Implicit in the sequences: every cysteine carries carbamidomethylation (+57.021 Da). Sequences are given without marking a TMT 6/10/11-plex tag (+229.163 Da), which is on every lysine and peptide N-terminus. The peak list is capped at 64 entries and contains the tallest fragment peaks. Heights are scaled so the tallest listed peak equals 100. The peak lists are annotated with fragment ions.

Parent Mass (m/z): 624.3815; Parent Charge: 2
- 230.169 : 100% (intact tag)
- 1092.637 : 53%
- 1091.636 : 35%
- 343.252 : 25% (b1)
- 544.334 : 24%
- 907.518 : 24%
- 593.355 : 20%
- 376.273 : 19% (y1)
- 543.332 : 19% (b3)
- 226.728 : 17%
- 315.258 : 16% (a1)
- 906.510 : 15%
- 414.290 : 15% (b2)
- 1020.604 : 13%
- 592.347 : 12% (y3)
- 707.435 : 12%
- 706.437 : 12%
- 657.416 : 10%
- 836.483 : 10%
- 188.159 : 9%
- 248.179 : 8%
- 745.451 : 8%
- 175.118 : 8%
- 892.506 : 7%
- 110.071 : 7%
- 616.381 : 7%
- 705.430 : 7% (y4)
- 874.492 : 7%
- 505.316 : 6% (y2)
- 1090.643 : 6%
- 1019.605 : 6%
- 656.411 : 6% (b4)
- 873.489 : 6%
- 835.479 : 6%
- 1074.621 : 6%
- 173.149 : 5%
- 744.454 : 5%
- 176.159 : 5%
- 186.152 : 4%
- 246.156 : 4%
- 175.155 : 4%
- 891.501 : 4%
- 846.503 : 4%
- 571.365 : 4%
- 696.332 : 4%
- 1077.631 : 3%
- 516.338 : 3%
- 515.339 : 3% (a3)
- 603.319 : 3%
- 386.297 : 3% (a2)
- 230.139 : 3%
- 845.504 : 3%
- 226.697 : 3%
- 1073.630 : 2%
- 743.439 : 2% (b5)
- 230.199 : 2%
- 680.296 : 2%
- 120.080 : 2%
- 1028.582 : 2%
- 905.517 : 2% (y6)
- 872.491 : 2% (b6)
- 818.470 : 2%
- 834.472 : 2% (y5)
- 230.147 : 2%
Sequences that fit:
1. LAELSEK (0.99)
PTMs: only the fixed ones | Molecular formula: C50[13C]8H100N10[15N]2O17 | Monoisotopic mass: 1246.7538 Da | Error: -4.3 ppm | Share of listed intensity explained: 37% | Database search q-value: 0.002 | Taxon: Arabidopsis thaliana

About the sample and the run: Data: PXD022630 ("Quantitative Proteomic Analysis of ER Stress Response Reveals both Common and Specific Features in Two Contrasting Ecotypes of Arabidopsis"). The origin of the sample is Arabidopsis thaliana. The sample: material: whole seedlings. Protein digestion was performed with trypsin. Fragmentation by HCD; spectra measured on Q Exactive.